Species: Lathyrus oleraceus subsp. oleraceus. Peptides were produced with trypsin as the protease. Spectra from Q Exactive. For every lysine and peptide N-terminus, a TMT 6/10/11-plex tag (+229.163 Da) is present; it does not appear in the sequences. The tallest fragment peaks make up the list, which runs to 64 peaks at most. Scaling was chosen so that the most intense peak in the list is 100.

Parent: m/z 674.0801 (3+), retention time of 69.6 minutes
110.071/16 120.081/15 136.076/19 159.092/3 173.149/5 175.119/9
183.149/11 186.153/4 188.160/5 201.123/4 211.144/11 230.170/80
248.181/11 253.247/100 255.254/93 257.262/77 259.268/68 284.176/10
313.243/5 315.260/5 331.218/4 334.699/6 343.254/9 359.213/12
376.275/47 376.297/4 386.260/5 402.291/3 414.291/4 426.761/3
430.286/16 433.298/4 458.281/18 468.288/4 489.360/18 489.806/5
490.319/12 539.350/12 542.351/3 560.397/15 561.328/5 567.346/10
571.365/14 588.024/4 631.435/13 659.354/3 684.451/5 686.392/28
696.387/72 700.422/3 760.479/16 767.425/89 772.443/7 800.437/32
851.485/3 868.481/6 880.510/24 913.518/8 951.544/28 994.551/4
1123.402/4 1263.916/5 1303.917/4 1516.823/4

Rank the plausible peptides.
LSHEALAPLVEAALK 99%

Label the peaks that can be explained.
b5 767.425
whole tag 230.170
b4 696.387
y1 376.275
b11-H2O²⁺ 686.392
b7 951.544
b6 880.510
y2 489.360
imm. H 110.071
b2 430.286
y5 760.479
y3 560.397
y4 631.435
a3 539.350
b3 567.346
b3²⁺ 284.176
b1 343.254
a1 315.260
a2 402.291

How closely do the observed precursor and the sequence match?
Taking 674.0784 as the calculated m/z, the error equals +2.5 ppm.

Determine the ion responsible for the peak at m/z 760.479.
Peak at m/z 760.479, assigned y5: the last 5 residues (EAALK), charge 1+.

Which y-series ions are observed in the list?
y1, y2, y3, y4 and y5.